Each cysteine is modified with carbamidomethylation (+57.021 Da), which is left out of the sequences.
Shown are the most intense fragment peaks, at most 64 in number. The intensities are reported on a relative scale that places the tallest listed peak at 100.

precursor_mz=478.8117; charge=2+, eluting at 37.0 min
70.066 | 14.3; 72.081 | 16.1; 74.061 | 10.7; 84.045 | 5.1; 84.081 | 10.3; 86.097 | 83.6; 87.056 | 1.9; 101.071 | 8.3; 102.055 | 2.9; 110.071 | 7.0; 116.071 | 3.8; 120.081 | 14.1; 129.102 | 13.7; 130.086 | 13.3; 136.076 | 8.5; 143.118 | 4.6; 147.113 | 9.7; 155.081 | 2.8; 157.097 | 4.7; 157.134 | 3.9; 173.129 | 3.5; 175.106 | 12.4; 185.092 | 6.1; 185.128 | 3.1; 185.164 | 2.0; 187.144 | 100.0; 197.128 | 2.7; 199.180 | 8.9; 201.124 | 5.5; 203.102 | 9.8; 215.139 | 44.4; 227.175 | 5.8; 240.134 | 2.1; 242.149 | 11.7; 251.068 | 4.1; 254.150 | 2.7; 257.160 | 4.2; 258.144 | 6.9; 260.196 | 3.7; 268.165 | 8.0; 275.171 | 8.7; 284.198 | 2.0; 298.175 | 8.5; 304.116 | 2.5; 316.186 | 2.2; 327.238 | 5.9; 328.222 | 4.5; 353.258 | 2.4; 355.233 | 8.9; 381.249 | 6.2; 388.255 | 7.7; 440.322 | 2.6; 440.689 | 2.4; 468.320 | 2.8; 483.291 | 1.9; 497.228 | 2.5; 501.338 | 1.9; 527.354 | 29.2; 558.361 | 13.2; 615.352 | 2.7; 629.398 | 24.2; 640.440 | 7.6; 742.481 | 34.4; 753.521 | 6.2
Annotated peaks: a2 187.144, Imm-L/I 86.097, b2 215.139, y7 742.481, y6 629.398, y1-18 129.102, y1-17 130.086, y5 558.361, int(LQ) 242.149, a1 74.061, Imm-K-17 84.081, y1 147.113, int(LL-28) 199.180, int(LLQ) 355.233, y2 275.171, Imm-Q 101.071, y3 388.255, y2-17 258.144, b4-18 381.249, int(LL) 227.175, Imm-Q-17 84.045, b3 328.222, y2-18 257.160, int(LA-28) 157.134, int(LA) 185.128, b2-18 197.128, int(GLL) 284.198, y4 501.338
Interpretation: TLLAGLLQK (prob. 99%)
Formula: C44H81N11O12
Calculated monoisotopic mass: 955.6066 Da
Share of listed intensity explained: 68%
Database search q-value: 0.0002
Source protein: Uncharacterized protein (PMEA_00004075, A0AAU9WED0)
Residues: 384-392

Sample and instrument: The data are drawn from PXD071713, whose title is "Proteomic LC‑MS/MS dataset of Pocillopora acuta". The biological material was derived from Pocillopora acuta. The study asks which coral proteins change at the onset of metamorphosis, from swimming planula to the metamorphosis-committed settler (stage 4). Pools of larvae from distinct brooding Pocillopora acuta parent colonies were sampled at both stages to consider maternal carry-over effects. Pools of 10 larvae extracted with TFA and neutralised with Tris, reduced (TCEP), alkylated (chloroacetamide), trypsin-digested and C18-desalted. NanoLC on CSH C18 with a 45 min gradient, Q Exactive HF, positive ESI, Top20 DDA. Peptides were generated by digestion with trypsin. The fragmentation method was HCD, and the measurements were made on Q Exactive HF.